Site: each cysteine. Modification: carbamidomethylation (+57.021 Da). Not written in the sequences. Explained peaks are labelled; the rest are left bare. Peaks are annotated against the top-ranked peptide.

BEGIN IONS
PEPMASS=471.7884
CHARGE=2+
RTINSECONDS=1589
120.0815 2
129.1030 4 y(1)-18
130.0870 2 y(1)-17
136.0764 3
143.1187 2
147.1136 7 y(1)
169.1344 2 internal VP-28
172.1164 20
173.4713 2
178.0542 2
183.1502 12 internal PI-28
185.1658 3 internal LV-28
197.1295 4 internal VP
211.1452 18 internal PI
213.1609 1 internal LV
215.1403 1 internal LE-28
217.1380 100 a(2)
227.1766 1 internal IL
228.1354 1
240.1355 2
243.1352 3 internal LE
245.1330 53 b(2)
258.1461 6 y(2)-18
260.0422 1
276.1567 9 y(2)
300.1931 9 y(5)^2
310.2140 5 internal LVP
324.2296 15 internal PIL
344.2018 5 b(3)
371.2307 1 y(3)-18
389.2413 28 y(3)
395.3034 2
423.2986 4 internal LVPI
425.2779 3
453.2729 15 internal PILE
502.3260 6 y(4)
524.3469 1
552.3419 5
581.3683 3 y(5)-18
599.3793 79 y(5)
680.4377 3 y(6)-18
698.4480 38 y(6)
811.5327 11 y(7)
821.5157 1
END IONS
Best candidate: MLVPILEK
Assignment confidence: firm, 99%
Close rivals: none close
Theoretical neutral mass: 941.5620 Da
Precursor error: +0.3 ppm
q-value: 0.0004

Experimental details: This one is from Candidatus Kuenenia stuttgartensis. Sample details: run type: fraction series; strain: CSTR1; material: cell extract; extract: size exclusion fraction F4 (0.5 mL); fraction: F4. Proteins were subjected to digestion with trypsin. Acquisition details: instrument Orbitrap Fusion, fragmentation HCD.